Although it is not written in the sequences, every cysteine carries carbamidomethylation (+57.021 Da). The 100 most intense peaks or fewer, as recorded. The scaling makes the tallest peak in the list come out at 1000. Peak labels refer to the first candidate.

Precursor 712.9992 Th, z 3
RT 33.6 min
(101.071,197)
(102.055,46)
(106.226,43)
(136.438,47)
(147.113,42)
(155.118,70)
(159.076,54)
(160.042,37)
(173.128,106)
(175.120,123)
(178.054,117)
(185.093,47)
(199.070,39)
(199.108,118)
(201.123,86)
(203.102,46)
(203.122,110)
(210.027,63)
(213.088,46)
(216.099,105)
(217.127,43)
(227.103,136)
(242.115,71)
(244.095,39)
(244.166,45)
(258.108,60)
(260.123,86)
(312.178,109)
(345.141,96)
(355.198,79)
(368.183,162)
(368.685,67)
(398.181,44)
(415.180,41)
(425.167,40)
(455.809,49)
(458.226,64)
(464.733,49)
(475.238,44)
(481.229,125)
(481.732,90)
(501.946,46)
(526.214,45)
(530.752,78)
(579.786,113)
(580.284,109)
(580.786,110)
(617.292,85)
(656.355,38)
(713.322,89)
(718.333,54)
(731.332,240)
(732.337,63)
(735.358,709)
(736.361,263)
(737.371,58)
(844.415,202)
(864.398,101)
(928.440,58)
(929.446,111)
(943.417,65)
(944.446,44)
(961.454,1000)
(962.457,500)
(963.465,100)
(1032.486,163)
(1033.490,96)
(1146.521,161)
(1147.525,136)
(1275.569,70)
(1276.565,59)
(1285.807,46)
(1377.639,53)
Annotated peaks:
* 175.120 = y1+
* 312.178 = y2+
* 475.238 = y3+
* 735.358 = y5+
* 368.183 = y5++
* 864.398 = y6+
* 961.454 = y7+
* 481.229 = y7++
* 1032.486 = y8+
* 1146.521 = y9+
* 1275.569 = y10+
* 201.123 = b2+
* 458.226 = b4+
* 718.333 = y5-NH3+
* 844.415 = b8-H2O+
* 173.128 = a2+
* 185.093 = internal TT-H2O
* 199.108 = internal PE-CO
* 203.102 = internal TT
* 216.099 = internal SQ
* 227.103 = internal PE
* 258.108 = internal QE
* 345.141 = internal SQE
* 101.071 = immonium Q
* 102.055 = immonium E
* 368.685 = y5++ iso1
* 481.732 = y7++ iso1
* 736.361 = y5+ iso1
* 737.371 = y5+ iso2
* 962.457 = y7+ iso1
* 963.465 = y7+ iso2
* 1033.490 = y8+ iso1
* 1147.525 = y9+ iso1
* 1276.565 = y10+ iso1
Likeliest peptide: ISQETTTTENAPEPYYHR (near certain)
PTMs: none | Chemical formula: C92H137N25O34 | Theoretical neutral mass: 2135.9760 Da | Share of listed intensity explained: 68% | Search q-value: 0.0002 | Neutral mass: 2135.976 Da | Residues the ladder does not order: I1-S2, Q3-E4, P14-Y15

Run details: The enzyme used for digestion was trypsin. Note that the data were acquired on Q Exactive with HCD fragmentation.